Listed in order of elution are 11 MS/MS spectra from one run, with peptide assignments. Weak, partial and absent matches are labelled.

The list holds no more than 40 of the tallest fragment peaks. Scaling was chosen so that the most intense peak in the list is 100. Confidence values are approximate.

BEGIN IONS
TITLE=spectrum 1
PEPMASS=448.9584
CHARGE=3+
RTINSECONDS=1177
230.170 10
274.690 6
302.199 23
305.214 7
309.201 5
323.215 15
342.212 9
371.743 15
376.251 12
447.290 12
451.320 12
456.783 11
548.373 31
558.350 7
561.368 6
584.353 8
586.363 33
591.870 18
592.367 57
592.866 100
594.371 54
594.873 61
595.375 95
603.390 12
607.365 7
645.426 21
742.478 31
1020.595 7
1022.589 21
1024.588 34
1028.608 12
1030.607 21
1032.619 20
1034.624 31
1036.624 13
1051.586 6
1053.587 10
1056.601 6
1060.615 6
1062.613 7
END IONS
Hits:
- [+304.2071]-AARPPPK[+304.2071], almost certain, 99%
Modified residues: a TMTpro tag on the N-terminus and a TMTpro tag on K7
Monoisotopic mass: 1343.8534 Da
Organism: Mus musculus
Residues whose order the peaks leave open: none
Assignments: {"586.363": "b3-NH3", "548.373": "y2", "742.478": "y4", "302.199": "b3 2+", "645.426": "y3", "371.743": "y4 2+", "323.215": "y3 2+", "451.320": "y1", "603.390": "b3", "376.251": "b1", "447.290": "b2", "342.212": "b4-NH3 2+", "305.214": "whole tag", "274.690": "y2 2+"}

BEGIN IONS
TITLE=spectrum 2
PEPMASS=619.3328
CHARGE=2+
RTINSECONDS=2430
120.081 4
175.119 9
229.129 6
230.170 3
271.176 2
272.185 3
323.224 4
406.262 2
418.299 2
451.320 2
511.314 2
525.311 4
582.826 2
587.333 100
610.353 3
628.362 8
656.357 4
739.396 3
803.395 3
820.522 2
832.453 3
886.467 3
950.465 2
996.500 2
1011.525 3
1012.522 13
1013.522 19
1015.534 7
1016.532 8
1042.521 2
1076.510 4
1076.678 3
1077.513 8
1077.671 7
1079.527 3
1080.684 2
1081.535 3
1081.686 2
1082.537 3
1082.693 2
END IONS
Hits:
- [+304.2071]-TSYM[+15.9949]FLR, more likely than not, 80%
Assignments: {"587.333": "parent-CH4SO 2+", "175.119": "y1", "628.362": "a3", "120.081": "immonium F", "656.357": "b3", "886.467": "b5-CH4SO", "739.396": "b4-CH4SO", "803.395": "b4", "950.465": "b5", "271.176": "y2-NH3", "406.262": "b1"}

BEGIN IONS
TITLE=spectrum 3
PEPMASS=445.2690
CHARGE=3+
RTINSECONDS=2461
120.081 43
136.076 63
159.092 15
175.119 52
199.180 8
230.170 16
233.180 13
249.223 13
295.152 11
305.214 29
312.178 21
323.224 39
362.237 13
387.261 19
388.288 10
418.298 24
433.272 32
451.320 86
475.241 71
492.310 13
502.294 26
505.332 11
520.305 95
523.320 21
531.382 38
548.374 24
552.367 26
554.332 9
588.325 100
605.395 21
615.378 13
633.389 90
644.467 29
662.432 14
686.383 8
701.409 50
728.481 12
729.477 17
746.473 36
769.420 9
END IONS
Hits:
- [+304.2071]-GASLLLYHR, almost certain, 99%
Modified residues: a TMTpro tag on the N-terminus
Monoisotopic mass: 1332.7839 Da
Residues whose order the peaks leave open: none
Assignments: {"588.325": "y4", "520.305": "b3", "633.389": "b4", "475.241": "y3", "136.076": "immonium Y", "175.119": "y1", "701.409": "y5", "746.473": "b5", "433.272": "b2", "305.214": "whole tag", "502.294": "b3-H2O", "312.178": "y2", "605.395": "a4", "362.237": "b1", "492.310": "a3", "615.378": "b4-H2O", "295.152": "y2-NH3"}

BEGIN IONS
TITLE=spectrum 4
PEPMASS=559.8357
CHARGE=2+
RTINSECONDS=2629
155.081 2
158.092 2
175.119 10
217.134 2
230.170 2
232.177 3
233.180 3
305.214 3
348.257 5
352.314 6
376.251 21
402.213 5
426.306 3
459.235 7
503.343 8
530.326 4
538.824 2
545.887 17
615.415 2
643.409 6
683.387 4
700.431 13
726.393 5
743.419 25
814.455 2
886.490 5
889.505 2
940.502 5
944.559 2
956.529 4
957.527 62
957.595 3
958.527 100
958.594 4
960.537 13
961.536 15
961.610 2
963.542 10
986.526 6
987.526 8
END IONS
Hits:
- [+304.2071]-APGLGPFR, more likely than not, 80%
Assignments: {"743.419": "y7", "376.251": "b1", "700.431": "b5", "175.119": "y1", "459.235": "y4-NH3", "643.409": "b4", "402.213": "y3-NH3", "726.393": "y7-NH3", "348.257": "a1", "530.326": "b3", "305.214": "whole tag", "944.559": "b7", "615.415": "a4", "158.092": "y1-NH3"}

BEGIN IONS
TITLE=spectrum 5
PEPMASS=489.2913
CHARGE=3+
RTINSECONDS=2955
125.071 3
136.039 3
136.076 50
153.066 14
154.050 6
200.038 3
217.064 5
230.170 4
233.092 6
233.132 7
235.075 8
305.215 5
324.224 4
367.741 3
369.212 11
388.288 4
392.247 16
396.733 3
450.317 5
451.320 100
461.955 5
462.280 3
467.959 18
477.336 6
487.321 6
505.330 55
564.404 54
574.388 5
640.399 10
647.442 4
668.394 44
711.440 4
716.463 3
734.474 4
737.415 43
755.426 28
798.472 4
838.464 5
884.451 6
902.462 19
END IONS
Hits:
- [+304.2071]-SLYSM[+15.9949]IK[+304.2071], almost certain, 99%
Modified residues: a TMTpro tag on the N-terminus, oxidation on M5 and a TMTpro tag on K7
Monoisotopic mass: 1464.8507 Da
Residues whose order the peaks leave open: none
Assignments: {"451.320": "y1", "505.330": "b2", "564.404": "y2", "136.076": "immonium Y", "668.394": "b3", "737.415": "b4-H2O", "755.426": "b4", "902.462": "b5", "467.959": "parent-CH4SO 3+", "392.247": "b1", "640.399": "a3", "235.075": "internal-SM[+15.9949]", "477.336": "a2", "487.321": "b2-H2O", "884.451": "b5-H2O", "838.464": "b5-CH4SO", "217.064": "internal-SM[+15.9949]-H2O", "305.215": "whole tag", "711.440": "y3", "734.474": "y4-CH4SO", "798.472": "y4", "647.442": "y3-CH4SO"}

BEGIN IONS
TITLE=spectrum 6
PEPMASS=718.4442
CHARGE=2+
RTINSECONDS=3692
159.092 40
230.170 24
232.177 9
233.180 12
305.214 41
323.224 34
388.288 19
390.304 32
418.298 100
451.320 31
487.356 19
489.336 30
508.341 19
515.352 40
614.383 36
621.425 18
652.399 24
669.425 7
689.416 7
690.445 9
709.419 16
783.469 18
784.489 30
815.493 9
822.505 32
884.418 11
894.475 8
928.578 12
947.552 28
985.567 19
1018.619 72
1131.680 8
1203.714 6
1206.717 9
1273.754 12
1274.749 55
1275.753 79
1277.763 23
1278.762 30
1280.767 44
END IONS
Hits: not identified

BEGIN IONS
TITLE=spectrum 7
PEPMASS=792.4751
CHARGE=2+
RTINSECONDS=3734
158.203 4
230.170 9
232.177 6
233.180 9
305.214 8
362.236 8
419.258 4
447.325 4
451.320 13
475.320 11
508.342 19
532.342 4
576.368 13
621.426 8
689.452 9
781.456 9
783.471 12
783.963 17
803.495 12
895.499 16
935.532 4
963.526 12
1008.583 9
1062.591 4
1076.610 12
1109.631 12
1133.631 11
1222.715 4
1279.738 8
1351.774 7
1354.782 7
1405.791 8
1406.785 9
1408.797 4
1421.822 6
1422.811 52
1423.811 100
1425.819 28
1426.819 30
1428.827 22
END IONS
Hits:
- [+304.2071]-GLTLNC[+57.0215]LGK[+304.2071], almost certain, 98%
Modified residues: a TMTpro tag on the N-terminus, carbamidomethylation on C6 and a TMTpro tag on K9
Monoisotopic mass: 1582.9362 Da
Organism: Mus musculus
Residues whose order the peaks leave open: none
Assignments: {"508.342": "y2", "783.963": "parent-NH3 2+", "895.499": "y5", "576.368": "b3", "451.320": "y1", "783.471": "parent-H2O 2+", "963.526": "b6", "1076.610": "b7", "803.495": "b5", "1109.631": "y7", "1133.631": "b8", "475.320": "b2", "1008.583": "y6", "781.456": "y4", "689.452": "b4", "621.426": "y3", "305.214": "whole tag", "362.236": "b1", "447.325": "a2", "1222.715": "y8", "935.532": "a6"}

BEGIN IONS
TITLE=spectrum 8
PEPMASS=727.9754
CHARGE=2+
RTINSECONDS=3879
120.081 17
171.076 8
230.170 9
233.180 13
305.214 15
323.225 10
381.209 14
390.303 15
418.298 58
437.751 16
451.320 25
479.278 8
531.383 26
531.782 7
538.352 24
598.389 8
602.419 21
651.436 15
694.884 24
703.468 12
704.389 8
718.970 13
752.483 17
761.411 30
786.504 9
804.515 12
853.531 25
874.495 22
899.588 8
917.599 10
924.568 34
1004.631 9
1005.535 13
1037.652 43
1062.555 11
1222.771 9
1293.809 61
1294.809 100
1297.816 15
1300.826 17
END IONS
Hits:
- [+304.2071]-IIATTLSK[+304.2071], almost certain, 99%
Modified residues: a TMTpro tag on the N-terminus and a TMTpro tag on K8
Monoisotopic mass: 1453.9365 Da
Organism: Mus musculus
Residues whose order the peaks leave open: none
Assignments: {"418.298": "b1", "1037.652": "y7", "924.568": "y6", "531.383": "b2", "853.531": "y5", "451.320": "y1", "538.352": "y2", "602.419": "b3", "752.483": "y4", "305.214": "whole tag", "390.303": "a1", "651.436": "y3", "718.970": "parent-H2O 2+", "703.468": "b4", "804.515": "b5", "917.599": "b6", "786.504": "b5-H2O", "1004.631": "b7", "899.588": "b6-H2O"}

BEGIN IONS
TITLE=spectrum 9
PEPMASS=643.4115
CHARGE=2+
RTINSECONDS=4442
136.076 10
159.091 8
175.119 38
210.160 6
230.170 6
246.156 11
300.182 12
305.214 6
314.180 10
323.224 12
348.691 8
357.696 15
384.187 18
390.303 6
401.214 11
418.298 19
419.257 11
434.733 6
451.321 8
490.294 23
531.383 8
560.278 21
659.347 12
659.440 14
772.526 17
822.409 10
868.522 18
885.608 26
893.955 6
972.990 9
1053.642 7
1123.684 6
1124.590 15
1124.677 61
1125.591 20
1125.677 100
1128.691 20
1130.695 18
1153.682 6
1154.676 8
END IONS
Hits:
- [+304.2071]-ILQLLPER, almost certain, 99%
Modified residues: a TMTpro tag on the N-terminus
Monoisotopic mass: 1284.8090 Da
Organism: Mus musculus
Residues whose order the peaks leave open: P6-E7
Assignments: {"175.119": "y1", "885.608": "b5", "418.298": "b1", "868.522": "y7", "384.187": "y3-NH3", "772.526": "b4", "659.440": "b3", "401.214": "y3", "531.383": "b2", "390.303": "a1", "305.214": "whole tag"}

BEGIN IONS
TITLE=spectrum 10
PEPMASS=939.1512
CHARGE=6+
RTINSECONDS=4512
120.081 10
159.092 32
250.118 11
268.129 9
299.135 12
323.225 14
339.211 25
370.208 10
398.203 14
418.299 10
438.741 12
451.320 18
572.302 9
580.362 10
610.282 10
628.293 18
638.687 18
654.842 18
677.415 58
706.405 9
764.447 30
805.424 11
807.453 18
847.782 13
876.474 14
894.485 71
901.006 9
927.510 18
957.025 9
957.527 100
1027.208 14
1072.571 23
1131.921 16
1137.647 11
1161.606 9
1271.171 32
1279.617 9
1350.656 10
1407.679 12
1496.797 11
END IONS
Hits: unidentified

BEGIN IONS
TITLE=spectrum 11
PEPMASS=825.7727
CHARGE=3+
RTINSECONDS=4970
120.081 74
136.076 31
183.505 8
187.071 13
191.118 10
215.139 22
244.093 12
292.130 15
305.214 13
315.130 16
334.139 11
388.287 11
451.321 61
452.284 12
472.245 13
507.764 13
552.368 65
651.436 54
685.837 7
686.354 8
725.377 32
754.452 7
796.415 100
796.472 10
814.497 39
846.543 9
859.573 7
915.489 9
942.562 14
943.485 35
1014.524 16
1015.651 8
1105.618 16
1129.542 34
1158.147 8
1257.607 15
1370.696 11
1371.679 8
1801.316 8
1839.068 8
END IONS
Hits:
- [+304.2071]-FSADAFADQLYQYVTK[+304.2071], almost certain, 99%
Modified residues: a TMTpro tag on the N-terminus and a TMTpro tag on K16
Monoisotopic mass: 2474.2979 Da
Organism: Mus musculus
Residues whose order the peaks leave open: S2-D4
Assignments: {"796.415": "b5", "120.081": "immonium F", "552.368": "y2", "451.321": "y1", "651.436": "y3", "814.497": "y4", "943.485": "b6", "1129.542": "b8", "725.377": "b4", "136.076": "immonium Y", "1105.618": "y6", "315.130": "internal-ADQ", "1014.524": "b7", "1257.607": "b9", "292.130": "internal-YQ", "942.562": "y5", "305.214": "whole tag", "187.071": "internal-AD", "244.093": "internal-DQ", "452.284": "b1", "334.139": "internal-DAF", "1370.696": "b10", "915.489": "a6"}

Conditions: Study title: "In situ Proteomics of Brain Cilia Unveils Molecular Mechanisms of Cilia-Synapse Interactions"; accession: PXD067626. The biological source of the sample is Mus musculus. Sample details: extract: streptavidin-enriched biotinylated proteins; fraction: fraction 10. Protein cleavage by trypsin. Dissociation method: HCD.